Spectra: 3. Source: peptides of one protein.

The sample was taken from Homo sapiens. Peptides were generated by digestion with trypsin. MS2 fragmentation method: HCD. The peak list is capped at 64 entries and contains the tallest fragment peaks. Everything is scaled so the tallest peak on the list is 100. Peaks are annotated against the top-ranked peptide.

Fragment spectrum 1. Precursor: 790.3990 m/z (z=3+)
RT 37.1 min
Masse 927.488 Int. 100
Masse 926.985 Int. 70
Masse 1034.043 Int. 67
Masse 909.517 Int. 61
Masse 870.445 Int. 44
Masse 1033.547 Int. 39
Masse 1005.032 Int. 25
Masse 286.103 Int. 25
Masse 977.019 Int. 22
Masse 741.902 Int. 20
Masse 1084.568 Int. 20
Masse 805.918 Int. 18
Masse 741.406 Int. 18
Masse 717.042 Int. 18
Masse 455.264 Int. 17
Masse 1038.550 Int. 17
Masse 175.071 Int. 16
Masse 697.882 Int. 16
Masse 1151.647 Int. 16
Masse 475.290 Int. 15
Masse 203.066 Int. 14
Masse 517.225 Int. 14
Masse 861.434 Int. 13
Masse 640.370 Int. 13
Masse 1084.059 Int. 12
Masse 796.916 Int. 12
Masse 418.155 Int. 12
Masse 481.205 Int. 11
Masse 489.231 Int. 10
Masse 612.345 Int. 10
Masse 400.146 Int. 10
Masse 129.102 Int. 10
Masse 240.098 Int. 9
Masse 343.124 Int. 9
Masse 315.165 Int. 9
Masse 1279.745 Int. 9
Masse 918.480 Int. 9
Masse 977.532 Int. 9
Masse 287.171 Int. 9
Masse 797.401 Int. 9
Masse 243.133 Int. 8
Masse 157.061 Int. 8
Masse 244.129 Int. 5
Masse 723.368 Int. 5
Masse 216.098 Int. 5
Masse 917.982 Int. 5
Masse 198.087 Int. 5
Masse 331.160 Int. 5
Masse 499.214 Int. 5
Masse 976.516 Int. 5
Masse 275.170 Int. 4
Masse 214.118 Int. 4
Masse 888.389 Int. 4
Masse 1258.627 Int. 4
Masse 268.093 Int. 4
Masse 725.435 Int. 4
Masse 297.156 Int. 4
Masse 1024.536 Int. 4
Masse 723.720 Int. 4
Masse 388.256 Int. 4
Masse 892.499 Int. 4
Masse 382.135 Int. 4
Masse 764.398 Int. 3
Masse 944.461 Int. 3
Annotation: 129.102 = y1-H2O, 175.071 = a2, 198.087 = int(TGG-H2O), 203.066 = b2, 214.118 = int(GGV), 216.098 = int(TGG), 243.133 = int(LE), 244.129 = int(N(deam)K), 275.170 = y2, 286.103 = b3-H2O, 315.165 = int(TGGV), 331.160 = int(SN(deam)K), 343.124 = b4-H2O, 388.256 = y3, 400.146 = b5-H2O, 418.155 = b5, 455.264 = y8^2+, 475.290 = y4, 489.231 = a6, 499.214 = b6-H2O, 517.225 = b6, 612.345 = y5, 640.370 = y11^2+, 697.882 = y12^2+, 725.435 = y6, 741.406 = y13^2+, 741.902 = y13^2+ isotope, 796.916 = y14-H2O^2+, 797.401 = y14-NH3^2+, 805.918 = y14^2+, 861.434 = y15-H2O^2+, 870.445 = y15^2+, 888.389 = b9, 892.499 = y8-NH3, 909.517 = y8, 917.982 = y16-H2O^2+, 918.480 = y16-NH3^2+, 926.985 = y16^2+, 927.488 = y16^2+ isotope, 976.516 = y17^2+, 1005.032 = y18^2+, 1024.536 = y19-H2O^2+, 1033.547 = y19^2+, 1034.043 = y19^2+ isotope, 1038.550 = y9, 1084.059 = y20^2+, 1084.568 = y20^2+ isotope, 1151.647 = y10, 1279.745 = y11
Best match: DSTGGVLEESN(deam)KIEPSLHSLQK (confident)

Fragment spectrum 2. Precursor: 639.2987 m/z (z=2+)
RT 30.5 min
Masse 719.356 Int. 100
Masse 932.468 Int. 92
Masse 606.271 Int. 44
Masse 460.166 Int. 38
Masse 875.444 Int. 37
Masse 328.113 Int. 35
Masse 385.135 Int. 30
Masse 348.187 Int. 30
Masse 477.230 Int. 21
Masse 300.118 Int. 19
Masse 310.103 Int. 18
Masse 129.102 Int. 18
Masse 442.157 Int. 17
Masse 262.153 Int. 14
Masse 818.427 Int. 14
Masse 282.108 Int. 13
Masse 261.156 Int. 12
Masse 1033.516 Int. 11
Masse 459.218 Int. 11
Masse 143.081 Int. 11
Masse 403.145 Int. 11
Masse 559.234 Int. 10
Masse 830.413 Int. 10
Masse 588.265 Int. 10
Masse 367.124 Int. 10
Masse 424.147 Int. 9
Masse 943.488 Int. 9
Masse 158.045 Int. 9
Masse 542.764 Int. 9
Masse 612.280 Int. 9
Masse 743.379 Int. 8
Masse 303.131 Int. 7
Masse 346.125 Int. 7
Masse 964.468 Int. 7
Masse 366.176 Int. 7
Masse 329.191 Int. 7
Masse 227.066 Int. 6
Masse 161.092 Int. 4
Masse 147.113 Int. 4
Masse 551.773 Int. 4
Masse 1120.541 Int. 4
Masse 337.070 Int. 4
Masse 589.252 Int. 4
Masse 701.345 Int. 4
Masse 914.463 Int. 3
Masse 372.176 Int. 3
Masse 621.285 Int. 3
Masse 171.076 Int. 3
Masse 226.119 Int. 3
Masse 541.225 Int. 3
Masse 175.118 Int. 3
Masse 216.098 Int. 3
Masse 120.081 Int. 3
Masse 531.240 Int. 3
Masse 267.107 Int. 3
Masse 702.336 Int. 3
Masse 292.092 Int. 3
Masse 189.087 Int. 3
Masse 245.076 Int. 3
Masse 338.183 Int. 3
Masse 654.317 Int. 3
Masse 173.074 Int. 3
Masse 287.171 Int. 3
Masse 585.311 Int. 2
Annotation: 129.102 = y1-H2O, 147.113 = y1, 158.045 = b1, 161.092 = int(ST-CO), 171.076 = int(ST-H2O), 189.087 = int(ST), 216.098 = int(TGG), 227.066 = b2-H2O, 245.076 = b2, 261.156 = y2, 303.131 = int(STGG), 328.113 = b3-H2O, 346.125 = b3, 348.187 = y3, 372.176 = int(LEE), 385.135 = b4-H2O, 403.145 = b4, 442.157 = b5-H2O, 459.218 = y4-H2O, 460.166 = b5, 477.230 = y4, 531.240 = a6, 541.225 = b6-H2O, 551.773 = y11-H2O^2+, 559.234 = b6, 588.265 = y5-H2O, 589.252 = y5-NH3, 606.271 = y5, 701.345 = y6-H2O, 702.336 = y6-NH3, 719.356 = y6, 818.427 = y7, 875.444 = y8, 914.463 = y9-H2O, 932.468 = y9, 1033.516 = y10, 1120.541 = y11
Best match: (ac)-DSTGGVLEESNK (confident)

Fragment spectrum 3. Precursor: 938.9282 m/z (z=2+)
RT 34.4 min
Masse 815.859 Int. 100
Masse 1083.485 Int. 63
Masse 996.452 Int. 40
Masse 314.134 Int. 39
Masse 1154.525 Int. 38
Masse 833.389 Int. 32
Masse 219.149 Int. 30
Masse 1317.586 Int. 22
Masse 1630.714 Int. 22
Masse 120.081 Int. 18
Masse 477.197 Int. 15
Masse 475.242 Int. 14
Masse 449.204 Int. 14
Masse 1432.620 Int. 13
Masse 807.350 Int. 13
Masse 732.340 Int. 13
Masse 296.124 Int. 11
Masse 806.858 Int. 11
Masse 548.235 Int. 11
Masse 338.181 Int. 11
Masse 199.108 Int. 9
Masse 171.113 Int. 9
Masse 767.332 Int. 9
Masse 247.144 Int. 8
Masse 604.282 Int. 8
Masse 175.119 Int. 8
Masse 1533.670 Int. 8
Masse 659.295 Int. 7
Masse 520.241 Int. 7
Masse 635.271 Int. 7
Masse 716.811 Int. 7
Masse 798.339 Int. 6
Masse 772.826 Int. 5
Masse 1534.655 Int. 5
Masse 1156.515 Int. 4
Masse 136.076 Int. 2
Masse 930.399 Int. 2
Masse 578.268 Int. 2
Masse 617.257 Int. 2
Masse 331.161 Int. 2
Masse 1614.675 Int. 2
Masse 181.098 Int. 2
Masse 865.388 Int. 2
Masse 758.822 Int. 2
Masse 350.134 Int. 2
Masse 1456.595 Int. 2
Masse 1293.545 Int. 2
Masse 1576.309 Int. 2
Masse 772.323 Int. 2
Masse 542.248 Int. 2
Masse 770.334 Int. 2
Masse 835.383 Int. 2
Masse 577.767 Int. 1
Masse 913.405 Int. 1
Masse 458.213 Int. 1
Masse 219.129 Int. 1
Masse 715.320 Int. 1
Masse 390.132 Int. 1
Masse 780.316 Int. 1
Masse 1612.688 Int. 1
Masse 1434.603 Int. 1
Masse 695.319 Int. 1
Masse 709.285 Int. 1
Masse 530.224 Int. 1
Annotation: 120.081 = immonium F, 136.076 = immonium Y, 171.113 = int(PT-CO), 175.119 = y1, 181.098 = int(PT-H2O), 199.108 = int(PT), 219.149 = a2, 247.144 = b2, 296.124 = int(PTD-H2O), 314.134 = int(PTD), 338.181 = y2, 350.134 = int(DYA), 458.213 = y3-NH3, 475.242 = y3, 477.197 = int(PTDY), 542.248 = y8^2+, 548.235 = int(PTDYA), 577.767 = y9^2+, 578.268 = y9^2+ isotope, 604.282 = y4, 635.271 = int(PTDYAS), 659.295 = y10^2+, 715.320 = y5-NH3, 716.811 = y11^2+, 732.340 = y5, 758.822 = y12-NH3^2+, 767.332 = y12^2+, 770.334 = b13^2+, 806.858 = y13-H2O^2+, 807.350 = y13-NH3^2+, 815.859 = y13^2+, 833.389 = y6, 865.388 = y14^2+, 996.452 = y7, 1083.485 = y8, 1154.525 = y9, 1317.586 = y10, 1432.620 = y11, 1533.670 = y12, 1612.688 = y13-H2O, 1630.714 = y13
Best match: FVPTDYASYTQEHYR (confident)

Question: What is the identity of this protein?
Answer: Protein-lysine methyltransferase METTL21C (METTL21C, Q5VZV1).

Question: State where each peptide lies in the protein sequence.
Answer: DSTGGVLEESNK (36-47), DSTGGVLEESNKIEPSLHSLQK (36-57), FVPTDYASYTQEHYR (58-72).

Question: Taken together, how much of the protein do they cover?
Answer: In residues: 37 of 264, or 14%.